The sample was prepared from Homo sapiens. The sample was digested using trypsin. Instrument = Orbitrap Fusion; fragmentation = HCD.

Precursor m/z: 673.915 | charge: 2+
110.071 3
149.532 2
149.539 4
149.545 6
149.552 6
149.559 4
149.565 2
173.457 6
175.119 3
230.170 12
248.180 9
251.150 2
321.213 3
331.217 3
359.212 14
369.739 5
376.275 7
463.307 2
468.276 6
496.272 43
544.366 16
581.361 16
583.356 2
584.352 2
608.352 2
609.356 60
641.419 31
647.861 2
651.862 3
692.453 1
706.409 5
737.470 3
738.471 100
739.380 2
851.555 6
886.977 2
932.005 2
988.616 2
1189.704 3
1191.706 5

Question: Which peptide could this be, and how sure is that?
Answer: (tmt)-EHLPPPAK(tmt) - 99%

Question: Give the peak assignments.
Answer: y5 = 738.471 | b3 = 609.356 | b2 = 496.272 | y4 = 641.419 | y3 = 544.366 | a3 = 581.361 | b1 = 359.212 | whole tag = 230.170 | y1 = 376.275 | y6 = 851.555 | a2 = 468.276 | b4 = 706.409 | y5²⁺ = 369.739 | a1 = 331.217 | H immonium = 110.071 | y4²⁺ = 321.213 | y7 = 988.616 | internal HL = 251.150